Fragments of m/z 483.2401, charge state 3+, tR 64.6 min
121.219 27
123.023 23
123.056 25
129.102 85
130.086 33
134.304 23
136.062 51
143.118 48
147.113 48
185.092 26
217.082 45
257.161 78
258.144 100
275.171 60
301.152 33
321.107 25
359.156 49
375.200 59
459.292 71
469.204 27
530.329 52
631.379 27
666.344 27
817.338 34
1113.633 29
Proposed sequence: KGDGQTDDTAAIQK - probable, 90%
Modifications: none | Elemental formula: C58H98N18O25 | Calculated mass: 1446.6951 Da | Cleavages seen: 6 of 13 | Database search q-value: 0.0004 | Protein: Exo-beta-1,3-glucanase Exg0 (AFUA_1G14450, E9R226) | Protein positions: 590-603 | Measured neutral mass: 1446.698 Da
Fragment assignments: 147.113 is y(1), 275.171 is y(2), 459.292 is y(4), 530.329 is y(5), 631.379 is y(6), 301.152 is b(3), 817.338 is b(8), 129.102 is y(1)-H2O, 130.086 is y(1)-NH3, 257.161 is y(2)-H2O, 258.144 is y(2)-NH3, 469.204 is b(5)-NH3, 217.082 is int TD, 359.156 is int DTAA

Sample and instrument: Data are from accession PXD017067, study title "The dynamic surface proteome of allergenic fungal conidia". Sample conditions: strain: CEA10; material: resting conidia. Protease for the digest: trypsin. Recorded on Q Exactive.